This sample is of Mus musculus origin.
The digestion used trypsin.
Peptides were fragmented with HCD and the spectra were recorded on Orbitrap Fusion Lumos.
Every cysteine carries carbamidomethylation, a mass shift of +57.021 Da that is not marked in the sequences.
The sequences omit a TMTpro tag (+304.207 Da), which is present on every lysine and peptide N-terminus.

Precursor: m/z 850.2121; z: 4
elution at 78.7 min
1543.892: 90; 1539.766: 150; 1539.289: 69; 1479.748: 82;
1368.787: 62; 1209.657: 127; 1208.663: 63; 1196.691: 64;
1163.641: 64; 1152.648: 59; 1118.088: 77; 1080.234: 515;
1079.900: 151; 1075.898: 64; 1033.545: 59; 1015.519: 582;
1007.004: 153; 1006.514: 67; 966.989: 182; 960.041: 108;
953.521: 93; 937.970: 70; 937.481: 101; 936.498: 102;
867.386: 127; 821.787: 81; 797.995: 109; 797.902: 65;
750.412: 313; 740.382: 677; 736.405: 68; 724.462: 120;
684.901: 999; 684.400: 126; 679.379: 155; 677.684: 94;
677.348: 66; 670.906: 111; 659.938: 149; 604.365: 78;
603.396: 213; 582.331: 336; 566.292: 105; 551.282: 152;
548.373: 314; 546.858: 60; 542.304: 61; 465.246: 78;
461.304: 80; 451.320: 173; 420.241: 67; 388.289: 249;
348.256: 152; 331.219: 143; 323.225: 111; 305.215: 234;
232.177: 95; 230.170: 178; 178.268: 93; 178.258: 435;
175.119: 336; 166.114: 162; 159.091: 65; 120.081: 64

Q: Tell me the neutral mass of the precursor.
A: Mass (neutral) 3396.819 Da, computed as (m/z − 1.00728) × 4.

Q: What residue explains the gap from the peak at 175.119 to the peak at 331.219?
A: They sit 156.100 apart, and that matches arginine (R) (residue mass 156.101).

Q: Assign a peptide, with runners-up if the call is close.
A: CTLAWKPPLQDGGSDITNYIVERR
Conf.: 99%

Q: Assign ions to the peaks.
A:
159.091	imm W
166.114	y2 2+
175.119	y1
305.215	cleaved tag
331.219	y2
465.246	b1
542.304	y4-NH3
551.282	internal PPLQD
566.292	b2
582.331	y9 2+
677.348	y18 3+
677.684	y18 3+ isotope
679.379	b3
684.901	b6 2+
740.382	y13 2+
750.412	b4
797.902	y14 2+
936.498	b5
960.041	b11 2+
966.989	y17 2+
1006.514	y18-H2O 2+
1007.004	y18-NH3 2+
1015.519	y18 2+
1033.545	y8-NH3
1118.088	b15 2+
1163.641	y9
1368.787	b6
1479.748	y13

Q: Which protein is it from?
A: Titin (Ttn, A2ASS6), residues 24443 to 24466.

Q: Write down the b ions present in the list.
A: b1, b2, b3, b4, b5, b6, b11 and b15.